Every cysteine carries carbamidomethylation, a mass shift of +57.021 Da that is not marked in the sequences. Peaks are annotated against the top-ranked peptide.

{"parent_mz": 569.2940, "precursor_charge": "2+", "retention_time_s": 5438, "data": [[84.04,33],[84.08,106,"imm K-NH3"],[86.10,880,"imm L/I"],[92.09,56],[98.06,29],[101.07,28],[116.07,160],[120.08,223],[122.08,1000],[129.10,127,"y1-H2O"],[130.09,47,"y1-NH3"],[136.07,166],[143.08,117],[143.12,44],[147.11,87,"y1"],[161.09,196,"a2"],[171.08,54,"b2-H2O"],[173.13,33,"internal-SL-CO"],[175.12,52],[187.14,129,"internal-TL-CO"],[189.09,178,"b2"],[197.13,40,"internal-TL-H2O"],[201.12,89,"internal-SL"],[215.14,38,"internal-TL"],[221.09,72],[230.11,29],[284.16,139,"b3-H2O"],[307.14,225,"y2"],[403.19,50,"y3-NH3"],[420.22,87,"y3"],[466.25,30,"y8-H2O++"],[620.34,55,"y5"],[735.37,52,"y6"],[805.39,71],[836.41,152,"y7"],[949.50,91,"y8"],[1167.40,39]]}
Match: STLTDSLICK
Est. probability: 0.99
Modifications: only the fixed ones
Calculated mass: 1136.5747 Da
Precursor error: -1.1 ppm
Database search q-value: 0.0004
Precursor neutral mass: 1136.573 Da
Residues the ladder does not order: S1-T2, S6-L7

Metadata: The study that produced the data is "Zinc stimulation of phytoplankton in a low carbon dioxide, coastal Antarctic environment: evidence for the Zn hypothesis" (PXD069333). The sample: organism: marine phytoplankton community (marine metagenome); material: seawater particulate biomass on GFF filter; setting: coastal Antarctic surface ocean, shipboard incubation; treatment: zinc. Proteins were proteolysed with trypsin. Data acquired on Orbitrap Fusion.